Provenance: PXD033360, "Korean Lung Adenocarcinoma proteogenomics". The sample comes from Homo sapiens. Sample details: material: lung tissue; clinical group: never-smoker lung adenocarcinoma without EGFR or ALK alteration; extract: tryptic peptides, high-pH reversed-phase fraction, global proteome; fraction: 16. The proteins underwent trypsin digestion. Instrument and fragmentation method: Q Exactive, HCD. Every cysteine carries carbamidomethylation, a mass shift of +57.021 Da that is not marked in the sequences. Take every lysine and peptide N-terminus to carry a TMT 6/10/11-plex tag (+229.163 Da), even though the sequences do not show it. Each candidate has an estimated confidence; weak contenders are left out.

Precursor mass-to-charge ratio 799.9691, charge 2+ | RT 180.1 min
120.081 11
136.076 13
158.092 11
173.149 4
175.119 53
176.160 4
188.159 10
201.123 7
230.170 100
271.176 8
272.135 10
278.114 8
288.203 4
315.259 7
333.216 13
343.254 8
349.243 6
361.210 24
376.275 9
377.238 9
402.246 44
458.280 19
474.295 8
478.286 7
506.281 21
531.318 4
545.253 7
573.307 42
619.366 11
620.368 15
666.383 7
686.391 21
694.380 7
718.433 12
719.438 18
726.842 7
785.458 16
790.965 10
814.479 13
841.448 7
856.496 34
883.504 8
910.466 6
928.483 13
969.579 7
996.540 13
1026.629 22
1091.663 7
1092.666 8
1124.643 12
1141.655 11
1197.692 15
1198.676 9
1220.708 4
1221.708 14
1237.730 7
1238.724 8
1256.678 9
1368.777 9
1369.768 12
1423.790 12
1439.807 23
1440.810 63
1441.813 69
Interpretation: LDN[Deamidated]LVAILDINR
P(correct): 99%
Modified residues: deamidation on N3; Chemical formula: C68[13C]4H124N17[15N]O22; Theoretical neutral mass: 1597.9242 Da; Precursor mass error: -0.4 ppm; Share of listed intensity explained: 45%; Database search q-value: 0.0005; Taxon: Homo sapiens; Precursor neutral mass: 1597.924 Da
Peak assignments:
| m/z | ion |
|---|---|
| 158.092 | y1-NH3 |
| 175.119 | y1 |
| 230.170 | intact tag |
| 272.135 | y2-NH3 |
| 315.259 | a1 |
| 343.254 | b1 |
| 402.246 | y3 |
| 458.280 | b2 |
| 573.307 | b3 |
| 686.391 | b4 |
| 785.458 | b5 |
| 790.965 | parent-H2O 2+ |
| 814.479 | y7 |
| 856.496 | b6 |
| 969.579 | b7 |
| 1026.629 | y9 |
| 1141.655 | y10 |
| 1197.692 | b9 |
| 1256.678 | y11 |